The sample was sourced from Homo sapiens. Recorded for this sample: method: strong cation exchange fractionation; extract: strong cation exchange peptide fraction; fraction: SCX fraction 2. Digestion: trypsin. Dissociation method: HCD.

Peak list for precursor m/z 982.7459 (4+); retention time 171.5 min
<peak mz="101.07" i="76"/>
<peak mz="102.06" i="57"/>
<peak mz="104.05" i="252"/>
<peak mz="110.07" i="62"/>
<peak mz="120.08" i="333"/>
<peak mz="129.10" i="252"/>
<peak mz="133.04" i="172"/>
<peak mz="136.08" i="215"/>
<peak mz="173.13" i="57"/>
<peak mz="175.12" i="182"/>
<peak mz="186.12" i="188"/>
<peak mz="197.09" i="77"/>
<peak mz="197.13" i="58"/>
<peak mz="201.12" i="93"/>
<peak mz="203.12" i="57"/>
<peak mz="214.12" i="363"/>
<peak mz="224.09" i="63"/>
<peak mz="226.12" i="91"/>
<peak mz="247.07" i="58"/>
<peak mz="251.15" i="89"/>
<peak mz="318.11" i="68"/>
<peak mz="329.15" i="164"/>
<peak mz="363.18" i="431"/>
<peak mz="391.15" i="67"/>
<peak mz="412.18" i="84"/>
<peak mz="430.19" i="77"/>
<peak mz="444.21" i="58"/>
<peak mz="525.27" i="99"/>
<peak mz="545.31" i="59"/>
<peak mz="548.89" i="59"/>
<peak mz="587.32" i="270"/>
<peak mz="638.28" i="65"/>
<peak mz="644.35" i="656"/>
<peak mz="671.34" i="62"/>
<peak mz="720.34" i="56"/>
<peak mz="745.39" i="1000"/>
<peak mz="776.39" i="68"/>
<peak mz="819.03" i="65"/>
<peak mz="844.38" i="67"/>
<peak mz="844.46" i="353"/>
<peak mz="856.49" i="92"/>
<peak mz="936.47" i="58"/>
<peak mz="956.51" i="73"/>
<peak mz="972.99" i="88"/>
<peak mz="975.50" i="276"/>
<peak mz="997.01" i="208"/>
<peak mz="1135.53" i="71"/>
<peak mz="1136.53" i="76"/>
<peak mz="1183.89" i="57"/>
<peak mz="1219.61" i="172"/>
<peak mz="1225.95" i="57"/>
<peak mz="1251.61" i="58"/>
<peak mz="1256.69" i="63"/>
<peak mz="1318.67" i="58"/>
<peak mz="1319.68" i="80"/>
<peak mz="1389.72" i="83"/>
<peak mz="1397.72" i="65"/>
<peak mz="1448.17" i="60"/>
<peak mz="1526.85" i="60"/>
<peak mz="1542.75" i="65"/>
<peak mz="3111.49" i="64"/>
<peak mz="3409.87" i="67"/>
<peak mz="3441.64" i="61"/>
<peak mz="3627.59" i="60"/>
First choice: VNDTIQIDLETGKITDFIKFDTGNLC[Carbamidomethyl]MVTGGANLGR isolated at M+1 (0.75); else VNDTIQIDLETGKITDFIKFDTGN[Deamidated]LC[Carbamidomethyl]MVTGGANLGR (0.10)
Protein's organism: Homo sapiens; Precursor neutral mass: 3926.954 Da (M+1 peak)
Matched peaks (top candidate):
101.07 immonium Q
102.06 immonium E
104.05 immonium M
120.08 immonium F
133.04 immonium C(cam)
173.13 int(VT-CO)
175.12 y1
186.12 a2
197.09 b2-NH3
201.12 int(VT)
214.12 b2
329.15 b3
391.15 int(C[Carbamidomethyl]MV)
412.18 b4-H2O
430.19 b4
444.21 int(NDTI)
525.27 b5-H2O
587.32 y6
644.35 y7
671.34 b6
745.39 y8
844.46 y9
975.50 y10
1135.53 y11
1136.53 y11 isotope
1251.61 b35+++